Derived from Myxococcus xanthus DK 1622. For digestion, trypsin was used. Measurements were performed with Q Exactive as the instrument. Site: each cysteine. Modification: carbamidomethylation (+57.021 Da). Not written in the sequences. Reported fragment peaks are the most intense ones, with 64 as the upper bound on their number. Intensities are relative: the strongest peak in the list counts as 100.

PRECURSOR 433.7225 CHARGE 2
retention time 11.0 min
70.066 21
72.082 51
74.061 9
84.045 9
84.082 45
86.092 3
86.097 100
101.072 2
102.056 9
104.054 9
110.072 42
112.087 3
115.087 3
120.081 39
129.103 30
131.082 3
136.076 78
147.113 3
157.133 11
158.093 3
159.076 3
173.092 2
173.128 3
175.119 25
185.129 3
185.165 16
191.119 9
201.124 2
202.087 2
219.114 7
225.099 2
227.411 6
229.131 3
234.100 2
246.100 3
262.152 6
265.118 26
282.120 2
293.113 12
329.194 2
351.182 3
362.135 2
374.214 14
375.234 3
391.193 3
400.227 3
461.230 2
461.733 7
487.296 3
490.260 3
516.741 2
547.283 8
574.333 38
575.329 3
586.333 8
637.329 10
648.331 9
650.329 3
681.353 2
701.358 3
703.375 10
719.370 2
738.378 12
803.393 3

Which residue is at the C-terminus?
R (arginine).

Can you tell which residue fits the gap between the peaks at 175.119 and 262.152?
gap=87.033; residue=serine (S); residue mass=87.032

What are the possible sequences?
1) FATGVESR: secure

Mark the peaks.
* 175.12 = y1
* 262.15 = y2
* 391.19 = y3
* 490.26 = y4
* 547.28 = y5
* 648.33 = y6
* 719.37 = y7
* 219.11 = b2
* 158.09 = y1-NH3
* 701.36 = y7-H2O
* 351.18 = y7-H2O(2+)
* 191.12 = a2
* 72.08 = imm V
* 74.06 = imm T
* 84.05 = imm E-H2O
* 102.06 = imm E
* 112.09 = imm R-NH3
* 120.08 = imm F

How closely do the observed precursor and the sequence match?
m/z calculated: 433.7220. Resulting error: +1.2 ppm.

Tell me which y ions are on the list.
y1, y2, y3, y4, y5, y6 and y7.

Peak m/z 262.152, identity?
The ion y2 accounts for m/z 262.152: the last 2 residues (SR), charge 1+.